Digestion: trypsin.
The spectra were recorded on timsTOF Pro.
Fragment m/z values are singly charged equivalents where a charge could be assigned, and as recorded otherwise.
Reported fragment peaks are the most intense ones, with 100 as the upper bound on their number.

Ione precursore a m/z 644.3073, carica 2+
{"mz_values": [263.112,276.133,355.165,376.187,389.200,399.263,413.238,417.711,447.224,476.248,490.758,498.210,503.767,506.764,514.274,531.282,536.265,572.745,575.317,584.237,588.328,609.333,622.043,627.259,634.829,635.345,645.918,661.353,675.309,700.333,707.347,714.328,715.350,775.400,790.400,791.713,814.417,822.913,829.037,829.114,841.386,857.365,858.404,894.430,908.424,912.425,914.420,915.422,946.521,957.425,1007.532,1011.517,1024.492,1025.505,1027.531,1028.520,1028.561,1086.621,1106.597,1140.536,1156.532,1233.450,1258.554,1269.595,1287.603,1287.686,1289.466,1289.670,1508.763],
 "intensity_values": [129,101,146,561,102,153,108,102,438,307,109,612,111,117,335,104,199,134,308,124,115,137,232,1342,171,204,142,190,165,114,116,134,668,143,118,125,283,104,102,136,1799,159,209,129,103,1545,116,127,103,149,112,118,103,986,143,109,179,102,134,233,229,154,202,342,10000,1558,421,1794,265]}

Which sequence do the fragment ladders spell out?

Given a precursor m/z of 644.3073 and a charge of 2+, the neutral mass equals 1286.600 Da.

y ladder as read from the C-terminus, with water plus a proton (19.018) as the base:
y 498.210: +479.192 = unidentified residues
y 627.259: +129.049 = E
y 841.386: +214.127 = possibly L/I + T
y 912.425: +71.039 = A
y 1025.505: +113.080 = L/I
y 1140.536: +115.031 = D
MH+ - last y ion: 147.07 = F

Reading from the N-terminal end, the b series starts at a proton (1.007):
b 376.187: +375.180 = unidentified residues
b 447.224: +71.037 = A
b 661.353: +214.129 = possibly L/I + T
b 790.400: +129.047 = E
From the last b ion to the whole peptide (MH+ - H2O): 479.20 = unidentified residues

That gives FDLA[214.129 Da]E[479.192 Da]; these steps do not settle the rest. Read L as L or I.

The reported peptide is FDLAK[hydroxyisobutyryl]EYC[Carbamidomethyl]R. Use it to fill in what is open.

K[hydroxyisobutyryl] weighs 214.132, for the gap of 214.129.
YC[Carbamidomethyl]R weighs 479.195, for the gap of 479.192.
Peptide mass: 1286.597 Da (calculated).

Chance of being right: 90%
Matched peaks: b3 376.187 | internal-LAK[hydroxyisobutyryl] 399.263 | b4 447.224 | y3 498.210 | y4 627.259 | b5 661.353 | b6 790.400 | y5 841.386 | y6 912.425 | y7 1025.505 | y8 1140.536 | parent 1287.603